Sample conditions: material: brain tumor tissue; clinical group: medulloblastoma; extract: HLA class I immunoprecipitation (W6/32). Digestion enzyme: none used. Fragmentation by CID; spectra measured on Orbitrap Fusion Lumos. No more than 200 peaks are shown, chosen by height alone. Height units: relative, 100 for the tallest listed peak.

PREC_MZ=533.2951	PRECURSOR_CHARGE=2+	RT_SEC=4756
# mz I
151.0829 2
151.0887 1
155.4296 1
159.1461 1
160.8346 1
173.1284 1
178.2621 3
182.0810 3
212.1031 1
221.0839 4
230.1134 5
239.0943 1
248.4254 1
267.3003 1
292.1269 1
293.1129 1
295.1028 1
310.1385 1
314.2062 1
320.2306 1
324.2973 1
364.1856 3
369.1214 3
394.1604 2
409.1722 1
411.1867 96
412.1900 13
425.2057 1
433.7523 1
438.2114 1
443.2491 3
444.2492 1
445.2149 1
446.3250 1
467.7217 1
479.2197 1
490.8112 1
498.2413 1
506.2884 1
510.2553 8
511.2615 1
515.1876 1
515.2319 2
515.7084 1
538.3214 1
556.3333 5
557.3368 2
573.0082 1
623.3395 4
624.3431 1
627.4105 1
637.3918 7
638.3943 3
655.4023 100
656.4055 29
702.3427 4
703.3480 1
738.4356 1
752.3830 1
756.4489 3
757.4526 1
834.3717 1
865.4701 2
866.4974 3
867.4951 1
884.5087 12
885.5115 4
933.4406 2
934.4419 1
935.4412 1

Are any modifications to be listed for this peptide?
No modification to report.

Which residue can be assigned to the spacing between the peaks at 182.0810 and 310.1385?
The gap is 128.0575, which matches glutamine (Q), residue mass 128.0586.

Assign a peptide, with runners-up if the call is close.
TVLELVTQY 99%

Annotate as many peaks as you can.
173.1284 -> a2 | 182.0810 -> y1 | 212.1031 -> TQ-18 internal | 230.1134 -> TQ internal | 292.1269 -> y2-18 | 293.1129 -> y2-17 | 310.1385 -> y2 | 314.2062 -> b3 | 394.1604 -> y3-17 | 411.1867 -> y3 | 412.1900 -> y3 isotope | 443.2491 -> b4 | 444.2492 -> b4 isotope | 510.2553 -> y4 | 511.2615 -> y4 isotope | 538.3214 -> b5-18 | 556.3333 -> b5 | 557.3368 -> b5 isotope | 623.3395 -> y5 | 624.3431 -> y5 isotope | 627.4105 -> a6 | 637.3918 -> b6-18 | 638.3943 -> b6-18 isotope | 655.4023 -> b6 | 656.4055 -> b6 isotope | 738.4356 -> b7-18 | 752.3830 -> y6 | 756.4489 -> b7 | 757.4526 -> b7 isotope | 865.4701 -> y7 | 866.4974 -> b8-18 | 867.4951 -> b8-18 isotope | 884.5087 -> b8 | 885.5115 -> b8 isotope

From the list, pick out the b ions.
b3, b4, b5, b6, b7 and b8.

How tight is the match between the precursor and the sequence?
We calculate m/z 533.2950, so the error is +0.3 ppm.